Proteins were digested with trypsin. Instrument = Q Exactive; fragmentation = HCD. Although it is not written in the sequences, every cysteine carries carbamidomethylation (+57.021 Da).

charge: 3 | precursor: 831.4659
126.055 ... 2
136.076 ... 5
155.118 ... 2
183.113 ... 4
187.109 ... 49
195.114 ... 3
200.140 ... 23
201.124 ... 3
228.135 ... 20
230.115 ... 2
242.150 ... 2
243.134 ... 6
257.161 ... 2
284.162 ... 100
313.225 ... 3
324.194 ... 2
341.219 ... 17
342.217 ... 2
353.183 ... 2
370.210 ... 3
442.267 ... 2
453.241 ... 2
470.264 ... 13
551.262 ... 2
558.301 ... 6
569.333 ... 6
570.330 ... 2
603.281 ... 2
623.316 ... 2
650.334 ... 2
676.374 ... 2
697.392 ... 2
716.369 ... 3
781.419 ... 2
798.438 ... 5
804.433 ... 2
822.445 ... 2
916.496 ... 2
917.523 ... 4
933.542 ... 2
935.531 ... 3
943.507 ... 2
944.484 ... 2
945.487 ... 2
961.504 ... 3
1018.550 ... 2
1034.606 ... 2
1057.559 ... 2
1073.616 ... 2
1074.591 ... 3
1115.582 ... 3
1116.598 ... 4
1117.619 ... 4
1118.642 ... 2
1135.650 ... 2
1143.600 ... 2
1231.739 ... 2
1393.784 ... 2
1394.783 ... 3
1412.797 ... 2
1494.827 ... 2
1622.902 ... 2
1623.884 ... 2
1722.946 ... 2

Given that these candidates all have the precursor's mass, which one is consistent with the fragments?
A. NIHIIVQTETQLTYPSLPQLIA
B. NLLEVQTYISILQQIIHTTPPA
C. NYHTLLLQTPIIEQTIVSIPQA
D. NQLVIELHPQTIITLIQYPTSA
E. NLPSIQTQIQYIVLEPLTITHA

Choice B, NLLEVQTYISILQQIIHTTPPA. Matched b and y ions stand at 1 for A, 11 for B, 0 for C, 1 for D and 1 for E.

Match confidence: confident
Marked peaks: {"Y immonium": 136.076, "internal IS-H2O": 183.113, "y2": 187.109, "internal PP": 195.114, "a2": 200.140, "internal IS": 201.124, "b2": 228.135, "internal QT": 230.115, "internal LQ": 242.150, "internal LE": 243.134, "y3": 284.162, "a3": 313.225, "b3-NH3": 324.194, "b3": 341.219, "internal LQQ": 370.210, "a4": 442.267, "b4-NH3": 453.241, "b4": 470.264, "b5": 569.333, "y6": 623.316, "b6": 697.392, "b7-NH3": 781.419, "b7": 798.438, "b8-NH3": 944.484, "b8-NH3 isotope": 945.487, "b8": 961.504, "b9-NH3": 1057.559, "b9": 1074.591, "b10-H2O": 1143.600}